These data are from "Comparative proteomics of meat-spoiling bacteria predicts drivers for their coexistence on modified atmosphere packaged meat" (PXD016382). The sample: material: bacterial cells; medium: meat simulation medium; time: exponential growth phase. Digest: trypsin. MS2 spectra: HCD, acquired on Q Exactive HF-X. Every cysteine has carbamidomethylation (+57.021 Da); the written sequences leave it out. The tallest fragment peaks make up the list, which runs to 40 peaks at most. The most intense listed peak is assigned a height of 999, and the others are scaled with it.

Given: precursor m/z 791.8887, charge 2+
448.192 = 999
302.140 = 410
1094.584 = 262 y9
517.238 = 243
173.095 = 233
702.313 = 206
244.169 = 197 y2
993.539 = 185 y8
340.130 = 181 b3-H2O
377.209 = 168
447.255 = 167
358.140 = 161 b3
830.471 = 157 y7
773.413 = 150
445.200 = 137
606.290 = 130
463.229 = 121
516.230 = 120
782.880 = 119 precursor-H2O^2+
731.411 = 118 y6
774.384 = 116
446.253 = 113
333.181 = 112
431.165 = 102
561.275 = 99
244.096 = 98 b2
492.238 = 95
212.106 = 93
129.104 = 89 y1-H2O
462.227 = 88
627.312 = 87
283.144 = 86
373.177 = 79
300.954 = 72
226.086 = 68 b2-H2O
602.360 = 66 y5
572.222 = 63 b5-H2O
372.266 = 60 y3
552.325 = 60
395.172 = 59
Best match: ENNMTYVETEKPK 0.99
Precursor error: +17.9 ppm; Explained intensity: 30%; Backbone bonds with an ion: 9 of 12; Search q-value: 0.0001; Source protein: Endonuclease MutS2 (mutSB, A0A1D2L830); Protein positions: 679-691